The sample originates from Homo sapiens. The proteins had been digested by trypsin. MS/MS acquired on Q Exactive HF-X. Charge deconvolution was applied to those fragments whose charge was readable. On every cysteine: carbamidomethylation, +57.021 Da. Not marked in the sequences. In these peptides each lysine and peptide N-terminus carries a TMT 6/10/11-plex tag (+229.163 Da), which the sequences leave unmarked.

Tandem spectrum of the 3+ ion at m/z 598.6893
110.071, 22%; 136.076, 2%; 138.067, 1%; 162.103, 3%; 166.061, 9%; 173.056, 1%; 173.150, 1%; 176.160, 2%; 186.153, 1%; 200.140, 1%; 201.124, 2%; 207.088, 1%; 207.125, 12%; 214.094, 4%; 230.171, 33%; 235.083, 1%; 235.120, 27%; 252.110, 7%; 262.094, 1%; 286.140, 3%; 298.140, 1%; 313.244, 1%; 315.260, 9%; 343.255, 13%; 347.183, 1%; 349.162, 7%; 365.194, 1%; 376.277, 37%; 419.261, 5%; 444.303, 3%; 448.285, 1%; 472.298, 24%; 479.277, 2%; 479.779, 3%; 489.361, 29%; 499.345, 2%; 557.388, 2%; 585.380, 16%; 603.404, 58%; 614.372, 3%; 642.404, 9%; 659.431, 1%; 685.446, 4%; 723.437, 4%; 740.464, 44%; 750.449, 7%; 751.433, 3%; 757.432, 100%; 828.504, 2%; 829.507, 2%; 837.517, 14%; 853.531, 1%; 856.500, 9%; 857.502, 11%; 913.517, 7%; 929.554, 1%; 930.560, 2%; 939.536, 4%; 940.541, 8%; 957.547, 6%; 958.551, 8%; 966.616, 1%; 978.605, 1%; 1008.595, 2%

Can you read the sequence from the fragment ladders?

With m/z 598.6893 and charge 3+, the precursor has a neutral mass of 1793.046 Da.

Starting from water plus a proton (19.018), the y series reads from the C-terminus:
y1 376.277: +357.259 = K(+229.16)
y2 489.361: +113.084 = L/I
y3 603.404: +114.043 = N
y4 740.464: +137.060 = H
y5 837.517: +97.053 = P
What remains between the final y ion and the whole peptide (MH+)? 956.54 = an unassigned stretch

b fragments, read from the N-terminus, starting with one proton (1.007):
b1 343.255: +342.248 = L/I with the terminal +229.16
b2 472.298: +129.043 = E
b3 585.380: +113.082 = L/I
b4 642.404: +57.024 = G
b5 757.432: +115.028 = D
b6 856.500: +99.068 = V
b7 957.547: +101.047 = T

It matches IELGDVTPHNIK, which is 1793.045 Da by calculation. The steps do not tell L from I, so the letters chosen there are not shown by the ladders.

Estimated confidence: 99%
Marked peaks:
110.071	immonium H
173.056	int. GD
201.124	int. VT
207.125	int. PH-CO
230.171	cleaved tag
235.120	int. PH
252.110	int. HN
286.140	int. LGD
315.260	a1
343.255	b1
349.162	int. PHN
365.194	int. HNI
376.277	y1
419.261	y5++
444.303	a2
472.298	b2
489.361	y2
557.388	a3
585.380	b3
603.404	y3
642.404	b4
723.437	y4-NH3
740.464	y4
757.432	b5
828.504	a6
829.507	a6 M+1
837.517	y5
856.500	b6
929.554	a7
939.536	b7-H2O
957.547	b7